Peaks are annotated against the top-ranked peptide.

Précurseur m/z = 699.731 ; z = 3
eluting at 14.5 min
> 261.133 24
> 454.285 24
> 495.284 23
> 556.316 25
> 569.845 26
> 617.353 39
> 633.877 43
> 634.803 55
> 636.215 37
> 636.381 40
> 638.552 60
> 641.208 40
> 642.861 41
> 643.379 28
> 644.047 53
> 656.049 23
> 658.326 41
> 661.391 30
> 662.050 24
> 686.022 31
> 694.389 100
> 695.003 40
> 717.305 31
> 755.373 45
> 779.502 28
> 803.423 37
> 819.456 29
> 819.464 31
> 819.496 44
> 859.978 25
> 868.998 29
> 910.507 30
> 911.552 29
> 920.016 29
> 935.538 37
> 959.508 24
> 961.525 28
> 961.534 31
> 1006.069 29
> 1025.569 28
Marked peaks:
| m/z | ion |
|---|---|
| 911.552 | y8 |
| 1025.569 | y9 |
| 569.845 | y10(2+) |
| 803.423 | b7 |
| 959.508 | b9 |
| 859.978 | b16-NH3(2+) |
| 910.507 | b17-NH3(2+) |
Likeliest peptide: ALRYPMAVGLNKGHKVTKN - toss-up
Measured neutral mass: 2096.171 Da

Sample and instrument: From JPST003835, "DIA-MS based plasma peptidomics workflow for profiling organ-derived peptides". Organism of origin: Mus musculus. Conditions of this sample: material: liver; extract: endogenous peptide extract. The analysis was done without digesting the sample with a protease. Analysis was carried out on timsTOF HT.